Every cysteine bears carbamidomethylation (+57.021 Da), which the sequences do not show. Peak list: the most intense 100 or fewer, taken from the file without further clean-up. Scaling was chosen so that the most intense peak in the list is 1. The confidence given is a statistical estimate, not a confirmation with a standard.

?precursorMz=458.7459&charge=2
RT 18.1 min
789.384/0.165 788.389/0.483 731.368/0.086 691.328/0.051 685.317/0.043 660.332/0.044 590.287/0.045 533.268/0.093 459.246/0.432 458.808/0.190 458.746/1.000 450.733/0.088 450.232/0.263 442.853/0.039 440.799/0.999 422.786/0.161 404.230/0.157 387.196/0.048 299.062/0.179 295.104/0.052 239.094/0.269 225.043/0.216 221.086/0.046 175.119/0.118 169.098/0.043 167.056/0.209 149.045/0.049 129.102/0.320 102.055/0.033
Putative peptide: KGANELER [near certain]
PTMs: none
Elemental formula: C37H65N13O14
Mass error: -0.2 ppm
Intensity explained: 44%
Bonds covered: 4 of 7
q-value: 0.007
Species: Toxoplasma gondii
Measured neutral mass: 915.477 Da
Ions assigned: imm(E) (102.06); b2-NH3 (169.10); y1 (175.12); prec-NH3 2+ (450.23); prec-NH3 2+ 13C (450.73); prec 2+ (458.75); prec 2+ 13C (459.25); y5 (660.33); y6 (731.37); y7 (788.39)

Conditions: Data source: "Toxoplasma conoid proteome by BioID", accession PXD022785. The analysed material came from Toxoplasma gondii RH. The study sought to identify conoid-associated proteins in Toxoplasma gondii tachyzoites by proximity biotinylation (BioID). Three apical bait proteins (SAS6L, RNG2, MORN3) were fused to the biotin ligase BirA*, and streptavidin-enriched proteins were compared with those from the untagged parental line by label-free spectral counting. Proteolytic enzyme: trypsin. Instrument: Q Exactive.